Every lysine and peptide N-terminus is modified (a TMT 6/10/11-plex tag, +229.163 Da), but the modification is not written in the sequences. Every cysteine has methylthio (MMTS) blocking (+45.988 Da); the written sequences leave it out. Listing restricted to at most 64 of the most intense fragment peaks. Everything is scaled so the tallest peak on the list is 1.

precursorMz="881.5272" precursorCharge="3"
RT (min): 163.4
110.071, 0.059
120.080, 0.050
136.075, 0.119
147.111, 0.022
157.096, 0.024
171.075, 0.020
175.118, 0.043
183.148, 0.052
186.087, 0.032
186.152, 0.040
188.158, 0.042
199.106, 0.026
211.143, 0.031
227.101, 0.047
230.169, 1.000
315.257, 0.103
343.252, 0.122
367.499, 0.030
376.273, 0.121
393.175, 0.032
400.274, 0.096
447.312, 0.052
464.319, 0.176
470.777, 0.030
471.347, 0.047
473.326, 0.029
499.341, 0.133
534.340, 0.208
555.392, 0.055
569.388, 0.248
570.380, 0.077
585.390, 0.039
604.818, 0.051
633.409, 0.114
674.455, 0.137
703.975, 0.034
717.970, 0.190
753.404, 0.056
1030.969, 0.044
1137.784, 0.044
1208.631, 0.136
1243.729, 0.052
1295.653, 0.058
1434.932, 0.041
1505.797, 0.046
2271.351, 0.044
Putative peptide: IGVAKPLPLSPEEGYVSAK
Assignment confidence: 99%
Chemical formula: C114[13C]12H207N24[15N]3O33; Precursor error: -2.5 ppm; Backbone bonds with an ion: 12 of 18; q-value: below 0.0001; Measured neutral mass: 2641.560 Da; Order not shown by the fragments: P6-L7, P8-L9, P11-Y15
Fragment annotation:
110.071, 0.059 ?
120.080, 0.050 ?
136.075, 0.119 imm Y
147.111, 0.022 ?
157.096, 0.024 internal-GV
171.075, 0.020 ?
175.118, 0.043 ?
183.148, 0.052 internal-PL-CO
186.087, 0.032 ?
186.152, 0.040 ?
188.158, 0.042 ?
199.106, 0.026 internal-PE-CO
211.143, 0.031 internal-PL
227.101, 0.047 internal-PE
230.169, 1.000 intact tag
315.257, 0.103 a1
343.252, 0.122 b1
367.499, 0.030 ?
376.273, 0.121 y1
393.175, 0.032 ?
400.274, 0.096 b2
447.312, 0.052 y2
464.319, 0.176 b5^2+
470.777, 0.030 ?
471.347, 0.047 a3
473.326, 0.029 ?
499.341, 0.133 b3
534.340, 0.208 y3
555.392, 0.055 ?
569.388, 0.248 b7^2+
570.380, 0.077 b4
585.390, 0.039 internal-GVAK
604.818, 0.051 y9^2+
633.409, 0.114 y4
674.455, 0.137 b9^2+
703.975, 0.034 ?
717.970, 0.190 b10^2+
753.404, 0.056 y12^2+
1030.969, 0.044 ?
1137.784, 0.044 b7
1208.631, 0.136 y9
1243.729, 0.052 ?
1295.653, 0.058 y10
1434.932, 0.041 b10
1505.797, 0.046 y12
2271.351, 0.044 ?

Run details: The study's record names Mus musculus and Rattus norvegicus. Cleaved with trypsin. MS/MS acquired on Q Exactive HF.